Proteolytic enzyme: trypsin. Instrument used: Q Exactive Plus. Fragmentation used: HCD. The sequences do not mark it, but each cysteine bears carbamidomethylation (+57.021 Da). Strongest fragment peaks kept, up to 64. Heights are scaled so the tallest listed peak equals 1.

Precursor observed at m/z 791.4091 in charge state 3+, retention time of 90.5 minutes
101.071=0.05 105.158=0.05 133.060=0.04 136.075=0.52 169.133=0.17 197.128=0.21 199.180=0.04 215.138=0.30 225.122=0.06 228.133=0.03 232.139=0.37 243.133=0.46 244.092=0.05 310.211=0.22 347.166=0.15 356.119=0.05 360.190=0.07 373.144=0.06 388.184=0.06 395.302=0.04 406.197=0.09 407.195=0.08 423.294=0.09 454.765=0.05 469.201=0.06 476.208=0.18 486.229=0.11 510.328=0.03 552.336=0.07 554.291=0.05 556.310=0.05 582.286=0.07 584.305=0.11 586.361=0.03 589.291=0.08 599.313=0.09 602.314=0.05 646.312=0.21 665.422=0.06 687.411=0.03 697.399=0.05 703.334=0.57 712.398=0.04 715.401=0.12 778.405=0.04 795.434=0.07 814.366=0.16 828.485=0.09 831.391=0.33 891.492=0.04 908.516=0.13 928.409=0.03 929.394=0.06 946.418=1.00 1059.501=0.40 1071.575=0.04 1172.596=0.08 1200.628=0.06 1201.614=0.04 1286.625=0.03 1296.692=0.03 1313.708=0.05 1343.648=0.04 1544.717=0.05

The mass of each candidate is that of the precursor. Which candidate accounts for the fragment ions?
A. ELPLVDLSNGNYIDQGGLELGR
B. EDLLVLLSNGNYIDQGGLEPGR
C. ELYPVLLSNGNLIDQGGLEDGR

The peptide is ELYPVLLSNGNLIDQGGLEDGR (C). Matching the b and y ions to the spectrum gives 3 for A, 1 for B and 20 for C.

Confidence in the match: very high
Assignments:
ion	m/z
y(9)	946.418
y(7)	703.334
Imm-Y	136.075
b(2)	243.133
y(10)	1059.501
y(2)	232.139
y(8)	831.391
a(2)	215.138
internal-PVL	310.211
y(6)	646.312
internal-PV	197.128
y(4)	476.208
internal-PV-CO	169.133
y(8)-NH3	814.366
y(3)	347.166
b(6)	715.401
b(5)-H2O	584.305
b(7)	828.485
internal-PVLL	423.294
b(3)	406.197
y(11)	1172.596
y(8)-H2O^2+	407.195
y(5)	589.291
internal-YPV	360.190
b(3)-H2O	388.184
b(11)	1200.628
y(9)-NH3	929.394
internal-SNGN	373.144
b(2)-H2O	225.122
b(12)	1313.708
b(5)	602.314
internal-DQ	244.092
Imm-Q	101.071
y(15)	1544.717
y(13)	1343.648
y(9)-H2O	928.409
internal-PVLLS	510.328
y(12)	1286.625
internal-NL	228.133